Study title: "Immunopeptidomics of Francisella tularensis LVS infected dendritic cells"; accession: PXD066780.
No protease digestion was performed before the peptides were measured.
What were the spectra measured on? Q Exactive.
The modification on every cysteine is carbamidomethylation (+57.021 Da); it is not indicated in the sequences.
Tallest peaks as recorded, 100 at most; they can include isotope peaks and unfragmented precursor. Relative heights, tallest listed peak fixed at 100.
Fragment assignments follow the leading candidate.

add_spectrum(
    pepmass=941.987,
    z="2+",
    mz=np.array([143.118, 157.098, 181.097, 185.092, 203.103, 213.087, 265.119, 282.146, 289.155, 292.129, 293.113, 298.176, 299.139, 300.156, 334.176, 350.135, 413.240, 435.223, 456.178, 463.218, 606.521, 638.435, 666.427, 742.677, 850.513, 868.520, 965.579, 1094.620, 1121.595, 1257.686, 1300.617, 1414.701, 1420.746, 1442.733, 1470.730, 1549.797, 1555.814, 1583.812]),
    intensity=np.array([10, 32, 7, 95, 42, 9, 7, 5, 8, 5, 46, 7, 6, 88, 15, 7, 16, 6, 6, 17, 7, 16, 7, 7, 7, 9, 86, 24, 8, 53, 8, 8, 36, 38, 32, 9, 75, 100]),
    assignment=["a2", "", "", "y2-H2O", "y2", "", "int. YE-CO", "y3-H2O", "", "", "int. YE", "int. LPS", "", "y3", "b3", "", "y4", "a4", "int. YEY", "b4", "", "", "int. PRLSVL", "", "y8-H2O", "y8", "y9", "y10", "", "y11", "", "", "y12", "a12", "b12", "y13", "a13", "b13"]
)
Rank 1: GIYEYYEPRLSVLPSP, very high, 99%
Chemical formula: C89H131N19O26
Calculated mass: 1881.9513 Da
Intensity explained: 87%
Backbone bonds with an ion: 9 of 15
Observed mass: 1881.959 Da
Order taken from the database: G1-Y3, R9-V12, S15-P16